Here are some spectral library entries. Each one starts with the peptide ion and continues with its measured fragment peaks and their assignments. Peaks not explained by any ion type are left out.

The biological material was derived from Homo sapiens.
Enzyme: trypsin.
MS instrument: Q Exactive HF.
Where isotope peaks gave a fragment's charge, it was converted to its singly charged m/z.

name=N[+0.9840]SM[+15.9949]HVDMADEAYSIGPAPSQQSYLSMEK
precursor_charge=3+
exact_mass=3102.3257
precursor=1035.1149
* 147.112 | 11 [y1]
* 155.081 | 10 [int. GP]
* 157.097 | 5 [int. PS-CO]
* 169.097 | 7 [int. PA]
* 173.128 | 6 [int. SI-CO]
* 185.092 | 5 [int. PS]
* 201.124 | 7 [int. SI]
* 223.107 | 5 [int. YS-CO]
* 226.118 | 7 [int. GPA]
* 233.091 | 5 [int. YS-H2O]
* 245.075 | 6 [int. DE]
* 251.102 | 8 [int. YS]
* 258.144 | 10 [y2-H2O]
* 276.154 | 7 [y2]
* 295.139 | 6 [int. PSQ-H2O]
* 313.150 | 7 [int. PSQ]
* 316.112 | 7 [int. ADE]
* 407.191 | 5 [y3]
* 441.207 | 12 [int. PSQQ]
* 494.228 | 20 [y4]
* 509.683 | 7 [b9 2+]
* 522.229 | 7 [b5-CH4SO]
* 586.228 | 19 [b5]
* 607.307 | 12 [y5]
* 609.299 | 5 [int. PAPSQQ]
* 701.256 | 9 [b6]
* 770.377 | 11 [y6]
* 832.293 | 17 [b7]
* 857.417 | 15 [y7]
* 903.332 | 20 [b8]
* 954.361 | 9 [b9-CH4SO]
* 968.441 | 6 [y8-NH3]
* 985.463 | 10 [y8]
* 1018.346 | 17 [b9]
* 1096.490 | 6 [y9-NH3]
* 1147.401 | 42 [b10]
* 1154.446 | 12 [b11-CH4SO]
* 1218.426 | 26 [b11]
* 1297.608 | 100 [y11]
* 1300.582 | 5 [y24-NH3 2+]
* 1317.496 | 5 [b12-CH4SO]
* 1368.627 | 10 [y12]
* 1450.499 | 8 [b13-H2O]
* 1465.702 | 32 [y13]
* 1522.717 | 36 [y14]
$$$$
Match probability: 90%

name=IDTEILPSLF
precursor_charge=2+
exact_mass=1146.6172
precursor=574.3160
* 166.086 | 100 [y1]
* 201.122 | 22 [a2]
* 229.118 | 28 [b2]
* 279.168 | 28 [y2]
* 280.164 | 59 [int. LPS-H2O]
* 298.177 | 36 [int. LPS]
* 312.153 | 17 [b3-H2O]
* 328.112 | 34 [int. DTE-H2O]
* 330.163 | 23 [b3]
* 344.180 | 16 [int. TEI]
* 346.123 | 45 [int. DTE]
* 441.195 | 27 [b4-H2O]
* 459.209 | 79 [b4]
* 463.253 | 29 [y4]
* 544.295 | 18 [a5]
* 554.277 | 26 [b5-H2O]
* 572.291 | 32 [b5]
$$$$
Match probability: 99%

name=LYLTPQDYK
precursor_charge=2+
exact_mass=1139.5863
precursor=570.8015
* 147.113 | 16 [y1]
* 187.145 | 7 [int. LT-CO]
* 197.128 | 20 [int. LT-H2O]
* 198.124 | 4 [int. PQ-CO]
* 215.139 | 18 [int. LT]
* 226.119 | 23 [int. PQ]
* 244.093 | 5 [int. QD]
* 249.160 | 100 [a2]
* 277.155 | 34 [b2]
* 310.176 | 31 [y2]
* 341.145 | 56 [int. PQD]
* 425.203 | 24 [y3]
* 442.192 | 8 [int. TPQD]
* 504.209 | 17 [int. PQDY]
* 535.251 | 7 [y4-H2O]
* 536.237 | 7 [y4-NH3]
* 553.263 | 8 [y4]
* 632.305 | 6 [y5-H2O]
* 650.315 | 79 [y5]
* 733.351 | 7 [y6-H2O]
* 751.364 | 19 [y6]
* 846.441 | 5 [y7-H2O]
* 864.443 | 9 [y7]
$$$$
Match probability: 99%

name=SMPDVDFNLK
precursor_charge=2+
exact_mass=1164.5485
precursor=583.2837
* 147.113 | 28 [y1]
* 191.085 | 100 [a2]
* 260.197 | 26 [y2]
* 312.155 | 26 [int. PDV]
* 330.130 | 27 [int. DVD]
* 357.215 | 13 [y3-NH3]
* 374.239 | 33 [y3]
* 377.147 | 30 [int. DFN]
* 427.181 | 38 [int. PDVD]
* 521.310 | 35 [y4]
* 574.251 | 14 [int. PDVDF]
* 636.336 | 31 [y5]
* 735.406 | 32 [y6]
* 850.435 | 86 [y7]
* 947.486 | 30 [y8]
$$$$
Match probability: 99%

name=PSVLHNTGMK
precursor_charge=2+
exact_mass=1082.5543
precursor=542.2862
* 147.113 | 52 [y1]
* 157.096 | 69 [a2]
* 167.081 | 74 [b2-H2O]
* 185.092 | 100 [b2]
* 251.150 | 36 [int. LH]
* 252.108 | 33 [int. HN]
* 266.151 | 60 [b3-H2O]
* 273.117 | 19 [int. NTG]
* 278.154 | 21 [y2]
* 284.160 | 27 [b3]
* 344.166 | 40 [y6 2+]
* 436.222 | 35 [y4]
* 550.268 | 93 [y5]
* 687.318 | 70 [y6]
* 800.409 | 56 [y7]
* 899.488 | 26 [y8]
* 986.502 | 25 [y9]
* 987.506 | 29 [y9 M+1]
$$$$
Match probability: 99%

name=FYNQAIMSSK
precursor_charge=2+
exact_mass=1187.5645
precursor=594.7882
* 147.112 | 20 [y1]
* 234.144 | 15 [y2]
* 283.143 | 100 [a2]
* 311.135 | 9 [b2]
* 314.145 | 35 [int. NQA]
* 321.176 | 24 [y3]
* 427.229 | 13 [int. NQAI]
* 452.221 | 36 [y4]
* 547.287 | 10 [y5-H2O]
* 565.301 | 17 [y5]
* 636.335 | 40 [y6]
* 746.382 | 13 [y7-H2O]
* 861.412 | 10 [y8-NH3]
* 878.438 | 40 [y8]
$$$$
Match probability: 99%